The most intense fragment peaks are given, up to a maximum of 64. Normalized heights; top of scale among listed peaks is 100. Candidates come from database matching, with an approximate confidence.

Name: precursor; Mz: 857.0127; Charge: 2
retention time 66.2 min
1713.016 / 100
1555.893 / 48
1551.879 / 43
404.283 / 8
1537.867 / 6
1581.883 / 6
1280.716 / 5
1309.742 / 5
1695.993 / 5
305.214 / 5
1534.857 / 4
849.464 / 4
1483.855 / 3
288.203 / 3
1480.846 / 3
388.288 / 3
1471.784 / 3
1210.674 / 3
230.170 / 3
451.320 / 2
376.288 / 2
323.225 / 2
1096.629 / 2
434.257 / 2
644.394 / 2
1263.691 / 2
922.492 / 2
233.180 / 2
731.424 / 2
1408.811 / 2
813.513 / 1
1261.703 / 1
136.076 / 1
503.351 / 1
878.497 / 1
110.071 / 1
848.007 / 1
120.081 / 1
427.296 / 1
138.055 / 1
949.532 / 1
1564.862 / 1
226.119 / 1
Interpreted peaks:
* 1713.016 = parent
* 404.283 = b1
* 1309.742 = y9
* 305.214 = tag ion
* 1210.674 = y8
* 451.320 = y1
* 376.288 = a1
* 1096.629 = y7
* 922.492 = b6
* 503.351 = b2
* 848.007 = parent-H2O^2
Top hit: (tmtpro)-VVNGPEILNK(tmtpro), carrying a sodium ion in place of a proton (+21.982 Da) at an undetermined site (confidence 40%) / other (confidence 60%)
Measured neutral mass: 1712.011 Da

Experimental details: The origin of the sample is Rattus norvegicus. Sample conditions: material: hippocampus; time: aged (70 weeks old at start); tmt mix: ethanol gavage and water gavage rats; fraction: 8. Digestion protease: trypsin. Instrument for these spectra: Q Exactive HF.